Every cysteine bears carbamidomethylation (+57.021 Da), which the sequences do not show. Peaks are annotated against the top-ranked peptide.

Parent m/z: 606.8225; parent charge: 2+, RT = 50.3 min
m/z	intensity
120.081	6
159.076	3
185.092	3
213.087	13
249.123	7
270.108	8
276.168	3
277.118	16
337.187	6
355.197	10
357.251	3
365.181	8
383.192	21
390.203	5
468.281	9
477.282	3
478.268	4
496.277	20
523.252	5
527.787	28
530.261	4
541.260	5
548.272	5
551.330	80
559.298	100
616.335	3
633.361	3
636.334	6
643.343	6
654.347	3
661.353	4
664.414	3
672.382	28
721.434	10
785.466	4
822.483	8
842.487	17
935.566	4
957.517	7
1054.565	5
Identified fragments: 276.168 = y2 +TR, 559.298 = y4 +PW, 672.382 = y5 +I, 785.466 = y6 +L, 842.487 = y7 +G, 957.517 = y8 +D, 1054.565 = y9 +P, 527.787 = y9²⁺, 159.076 = b2 +AS, 541.260 = b6, 654.347 = b7 +I, 523.252 = b6-H2O, 636.334 = b7-H2O, 185.092 = int. SP, 213.087 = int. PD, 270.108 = int. PDG, 383.192 = int. PDGL, 496.277 = int. PDGLI
Leading candidate: ASPDGLIPWTR (0.99)
Modifications: none | Formula: C55H85N15O16 | Calculated mass: 1211.6299 Da | Organism: Homo sapiens | Measured neutral mass: 1211.630 Da | Stretches of unproven order: A1-S2, P8-W9, T10-R11

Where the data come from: Sample organism: Homo sapiens. The data were collected using HCD fragmentation.